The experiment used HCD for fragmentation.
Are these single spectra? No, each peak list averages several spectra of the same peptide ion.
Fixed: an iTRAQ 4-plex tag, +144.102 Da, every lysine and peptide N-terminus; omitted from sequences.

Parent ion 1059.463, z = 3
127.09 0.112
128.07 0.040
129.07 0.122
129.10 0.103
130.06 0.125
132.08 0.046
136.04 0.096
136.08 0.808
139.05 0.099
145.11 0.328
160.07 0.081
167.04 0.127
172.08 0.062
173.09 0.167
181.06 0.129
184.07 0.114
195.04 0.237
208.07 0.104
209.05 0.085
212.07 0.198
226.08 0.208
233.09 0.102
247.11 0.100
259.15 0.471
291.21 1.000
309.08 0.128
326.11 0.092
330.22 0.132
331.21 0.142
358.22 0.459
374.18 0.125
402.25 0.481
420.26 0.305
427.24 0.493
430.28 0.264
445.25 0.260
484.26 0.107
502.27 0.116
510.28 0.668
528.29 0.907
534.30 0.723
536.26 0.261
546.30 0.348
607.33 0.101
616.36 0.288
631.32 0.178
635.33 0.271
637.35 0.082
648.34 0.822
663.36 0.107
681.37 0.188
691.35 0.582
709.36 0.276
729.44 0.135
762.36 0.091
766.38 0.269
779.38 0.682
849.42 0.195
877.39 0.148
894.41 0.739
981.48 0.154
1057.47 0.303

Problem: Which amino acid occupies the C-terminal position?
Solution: Residue: lysine (K).

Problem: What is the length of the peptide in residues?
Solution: Number of residues: 24.

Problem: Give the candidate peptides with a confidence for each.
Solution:
* NVSTYGTNNNDENQYNFYDMNNEK 0.99

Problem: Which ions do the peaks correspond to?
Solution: 136.08 is immonium Y | 145.11 is cleaved tag | 259.15 is b1 | 291.21 is y1 | 330.22 is a2 | 358.22 is b2 | 402.25 is y2-18 | 420.26 is y2 | 427.24 is b3-18 | 445.25 is b3 | 528.29 is b4-18 | 534.30 is y3 | 546.30 is b4 | 631.32 is y4-17 | 648.34 is y4 | 681.37 is a5 | 691.35 is b5-18 | 709.36 is b5 | 762.36 is y5-17 | 766.38 is b6 | 779.38 is y5 | 849.42 is b7-18 | 877.39 is y6-17 | 894.41 is y6 | 981.48 is b8 | 1057.47 is y7